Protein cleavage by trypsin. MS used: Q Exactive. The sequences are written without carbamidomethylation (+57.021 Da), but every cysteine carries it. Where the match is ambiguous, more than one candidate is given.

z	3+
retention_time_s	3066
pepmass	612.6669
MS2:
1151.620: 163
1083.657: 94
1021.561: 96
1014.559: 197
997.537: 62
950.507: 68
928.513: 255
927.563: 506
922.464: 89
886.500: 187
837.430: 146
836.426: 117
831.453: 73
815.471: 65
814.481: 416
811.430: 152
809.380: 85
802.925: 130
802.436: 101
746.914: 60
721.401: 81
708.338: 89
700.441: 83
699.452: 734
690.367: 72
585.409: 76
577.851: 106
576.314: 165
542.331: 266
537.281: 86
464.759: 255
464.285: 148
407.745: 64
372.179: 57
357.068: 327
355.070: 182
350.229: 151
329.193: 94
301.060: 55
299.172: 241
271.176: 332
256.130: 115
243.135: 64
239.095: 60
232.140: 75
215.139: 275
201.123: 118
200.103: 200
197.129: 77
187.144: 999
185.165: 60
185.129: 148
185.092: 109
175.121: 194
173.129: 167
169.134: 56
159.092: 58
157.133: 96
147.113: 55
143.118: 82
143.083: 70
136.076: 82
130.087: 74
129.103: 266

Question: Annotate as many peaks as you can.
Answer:
* 187.144 = a2
* 215.139 = b2
* 1014.559 = y9
* 175.121 = y1
* 886.500 = y8
* 576.314 = y10^2
* 1151.620 = y10
* 811.430 = y14^2
* 802.925 = y14-NH3^2
* 802.436 = y14-H2O^2
* 700.441 = y6
* 197.129 = b2-H2O
* 585.409 = y5
* 831.453 = b15^2
* 690.367 = y12^2
* 950.507 = b8
* 815.471 = y7
* 997.537 = y9-NH3
* 746.914 = y13^2
* 372.179 = EIE internal

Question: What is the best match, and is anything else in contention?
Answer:
* TIEIEVHQADDLLIAR - very strong

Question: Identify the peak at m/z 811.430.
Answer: You are looking at y14^2 at m/z 811.430, which corresponds to the last 14 residues (EIEVHQADDLLIAR), charge 2+.

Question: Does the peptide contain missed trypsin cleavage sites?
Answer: No.

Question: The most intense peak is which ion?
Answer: The peak at m/z 187.144 is a2: the first 2 residues (TI), charge 1+, minus CO.